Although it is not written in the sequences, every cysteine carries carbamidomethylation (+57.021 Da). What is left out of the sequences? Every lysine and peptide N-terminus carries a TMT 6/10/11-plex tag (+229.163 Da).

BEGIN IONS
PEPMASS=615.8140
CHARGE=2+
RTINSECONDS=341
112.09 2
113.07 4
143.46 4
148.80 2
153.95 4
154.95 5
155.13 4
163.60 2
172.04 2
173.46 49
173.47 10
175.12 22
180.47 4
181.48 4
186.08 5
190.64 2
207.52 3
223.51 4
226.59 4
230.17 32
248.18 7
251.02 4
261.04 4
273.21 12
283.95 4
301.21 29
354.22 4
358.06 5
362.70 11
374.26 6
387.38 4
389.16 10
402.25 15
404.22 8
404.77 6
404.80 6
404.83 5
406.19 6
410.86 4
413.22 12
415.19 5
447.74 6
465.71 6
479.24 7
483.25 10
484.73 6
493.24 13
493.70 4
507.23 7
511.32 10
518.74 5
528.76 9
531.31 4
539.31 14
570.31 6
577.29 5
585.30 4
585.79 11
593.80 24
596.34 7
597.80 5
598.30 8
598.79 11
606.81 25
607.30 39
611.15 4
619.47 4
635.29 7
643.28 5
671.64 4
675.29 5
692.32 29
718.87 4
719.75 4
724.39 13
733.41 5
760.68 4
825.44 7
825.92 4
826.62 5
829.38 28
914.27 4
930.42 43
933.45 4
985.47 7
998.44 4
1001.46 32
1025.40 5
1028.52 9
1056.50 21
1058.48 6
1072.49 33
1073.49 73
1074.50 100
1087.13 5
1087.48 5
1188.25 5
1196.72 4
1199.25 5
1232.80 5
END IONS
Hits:
1. ATHGQTCAR, probability 99%
Mass error: -0.3 ppm; Intensity explained: 43%; Backbone bonds with an ion: 8 of 8; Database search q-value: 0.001; Taxon: Homo sapiens; Precursor neutral mass: 1229.613 Da
Identified fragments:
* 112.09 = imm R-17
* 175.12 = y1
* 230.17 = whole tag
* 273.21 = a1
* 301.21 = b1
* 362.70 = b5^2+
* 374.26 = a2
* 389.16 = y3-17
* 402.25 = b2
* 404.22 = b6-18^2+
* 406.19 = y3
* 413.22 = b6^2+
* 415.19 = y7^2+
* 465.71 = y8^2+
* 484.73 = b7-17^2+
* 493.24 = b7^2+
* 507.23 = y4
* 511.32 = a3
* 528.76 = b8^2+
* 539.31 = b3
* 596.34 = b4
* 606.81 = precursor-18^2+
* 607.30 = precursor-17^2+
* 635.29 = y5
* 692.32 = y6
* 724.39 = b5
* 825.44 = b6
* 829.38 = y7
* 930.42 = y8
* 985.47 = b7
* 1028.52 = a8
* 1056.50 = b8

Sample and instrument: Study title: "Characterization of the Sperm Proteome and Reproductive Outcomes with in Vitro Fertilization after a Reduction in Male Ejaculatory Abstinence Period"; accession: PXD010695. Species: Homo sapiens. Sample details: material: sperm from semen; clinical group: normal. For digestion, trypsin was used. Instrument and fragmentation method: Orbitrap Fusion, HCD.